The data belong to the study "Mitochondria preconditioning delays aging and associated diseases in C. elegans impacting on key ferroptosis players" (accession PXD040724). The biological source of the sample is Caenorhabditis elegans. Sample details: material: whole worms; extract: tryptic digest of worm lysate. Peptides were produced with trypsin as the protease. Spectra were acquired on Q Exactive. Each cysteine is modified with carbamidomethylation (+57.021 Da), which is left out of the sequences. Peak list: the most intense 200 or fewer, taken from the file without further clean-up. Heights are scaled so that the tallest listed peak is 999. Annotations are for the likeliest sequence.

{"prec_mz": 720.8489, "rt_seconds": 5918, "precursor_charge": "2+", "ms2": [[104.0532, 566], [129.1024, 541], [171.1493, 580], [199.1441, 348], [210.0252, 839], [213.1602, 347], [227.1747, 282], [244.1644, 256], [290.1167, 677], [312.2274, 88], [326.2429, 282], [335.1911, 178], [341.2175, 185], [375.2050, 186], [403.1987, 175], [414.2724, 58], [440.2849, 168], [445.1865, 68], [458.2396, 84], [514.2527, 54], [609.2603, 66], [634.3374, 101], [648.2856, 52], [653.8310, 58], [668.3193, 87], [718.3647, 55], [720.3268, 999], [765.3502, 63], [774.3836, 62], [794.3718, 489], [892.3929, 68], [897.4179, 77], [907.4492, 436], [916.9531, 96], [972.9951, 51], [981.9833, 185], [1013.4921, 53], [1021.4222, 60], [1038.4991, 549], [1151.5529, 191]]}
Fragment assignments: 335.1911 is y_3 | 634.3374 is y_6 | 794.3718 is y_7 | 907.4492 is y_8 | 1038.4991 is y_9 | 290.1167 is b_3 | 403.1987 is b_4 | 129.1024 is y_1-H2O | 375.2050 is a_4 | 104.0532 is Imm-M
Suggested sequence: TGMIMLCGEITSK
Probability: 0.99
Alternative assignments: nothing close
Share of listed intensity explained: 40%; Bonds covered: 6 of 12; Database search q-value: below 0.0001; Order not shown by the fragments: T1-M3, G8-I10, T11-K13